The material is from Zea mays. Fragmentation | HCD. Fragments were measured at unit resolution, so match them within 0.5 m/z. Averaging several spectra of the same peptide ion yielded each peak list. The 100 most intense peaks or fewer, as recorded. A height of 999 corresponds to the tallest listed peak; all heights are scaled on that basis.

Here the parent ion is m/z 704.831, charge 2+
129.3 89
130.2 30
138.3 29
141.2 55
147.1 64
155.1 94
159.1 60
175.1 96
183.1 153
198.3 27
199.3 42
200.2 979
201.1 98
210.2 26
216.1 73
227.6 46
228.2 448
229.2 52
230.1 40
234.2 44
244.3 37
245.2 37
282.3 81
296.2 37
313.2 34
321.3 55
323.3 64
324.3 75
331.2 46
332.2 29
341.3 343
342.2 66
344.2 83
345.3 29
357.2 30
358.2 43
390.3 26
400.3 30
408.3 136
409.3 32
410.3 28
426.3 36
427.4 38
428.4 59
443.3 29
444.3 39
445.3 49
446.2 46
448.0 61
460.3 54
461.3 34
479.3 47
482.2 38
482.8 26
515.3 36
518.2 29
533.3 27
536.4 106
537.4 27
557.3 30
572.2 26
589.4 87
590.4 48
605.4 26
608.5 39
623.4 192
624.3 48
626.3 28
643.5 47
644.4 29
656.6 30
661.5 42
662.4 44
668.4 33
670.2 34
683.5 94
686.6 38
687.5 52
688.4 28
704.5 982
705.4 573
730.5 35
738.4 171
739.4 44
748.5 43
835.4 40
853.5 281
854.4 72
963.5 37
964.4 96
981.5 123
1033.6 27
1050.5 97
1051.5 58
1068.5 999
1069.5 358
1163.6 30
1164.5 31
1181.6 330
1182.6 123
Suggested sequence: NLISQDDSGASSSK
Conf.: firm
Could also be: nothing close
Mods: none
Molecular formula: C55H93N17O26
Bonds covered: 12 of 13
Order taken from the database: N1-L2
Annotated peaks: y1 +K = 147.1, y2 +S = 234.2, y3 +S = 321.3, y4 +S = 408.3, y5 +A = 479.3, y6 +G = 536.4, y7 +S = 623.4, y8 +D = 738.4, y9 +D = 853.5, y10 +Q = 981.5, y11 +S = 1068.5, y12 +I = 1181.6, b2 +NL = 228.2, b3 +I = 341.3, b4 +S = 428.4, y1-H2O = 129.3, y4-H2O = 390.3, y7-H2O = 605.4, y9-H2O = 835.4, y10-H2O = 963.5, y10-NH3 = 964.4, y11-H2O = 1050.5, y12-H2O = 1163.6, b2-H2O = 210.2, b3-H2O = 323.3, b3-NH3 = 324.3, a2 = 200.2, a4 = 400.3, a6 = 643.5, y4 M+1 = 409.3, y6 M+1 = 537.4, y7 M+1 = 624.3, y8 M+1 = 739.4, y9 M+1 = 854.4, y11 M+1 = 1069.5, y12 M+1 = 1182.6